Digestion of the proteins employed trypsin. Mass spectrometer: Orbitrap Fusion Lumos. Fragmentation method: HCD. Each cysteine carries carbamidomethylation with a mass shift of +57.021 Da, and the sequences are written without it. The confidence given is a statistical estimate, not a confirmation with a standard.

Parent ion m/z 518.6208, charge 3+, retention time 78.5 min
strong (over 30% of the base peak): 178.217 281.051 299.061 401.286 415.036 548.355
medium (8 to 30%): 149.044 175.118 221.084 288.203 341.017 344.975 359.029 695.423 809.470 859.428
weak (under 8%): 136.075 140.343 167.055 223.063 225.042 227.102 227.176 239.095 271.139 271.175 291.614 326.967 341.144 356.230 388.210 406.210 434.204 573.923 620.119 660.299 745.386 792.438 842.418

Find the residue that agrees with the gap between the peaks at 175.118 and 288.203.
It works out to 113.085, which fits leucine or isoleucine (L/I) (residue mass 113.084).

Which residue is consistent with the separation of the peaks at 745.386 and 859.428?
Measured gap 114.042 versus residue mass 114.043: a match to asparagine (N).

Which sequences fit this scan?
IK[+114.0429]YPENFFLLR (0.99)

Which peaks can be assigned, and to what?
y1+ at 175.12, y2+ at 288.20, y3+ at 401.29, y4+ at 548.36, y5+ at 695.42, y6+ at 809.47, b2+ at 356.23, b5+ at 745.39, b6+ at 859.43, y2-NH3+ at 271.18, y6-NH3+ at 792.44, PEN internal at 341.14, Imm-Y at 136.08

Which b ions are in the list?
b2, b5 and b6.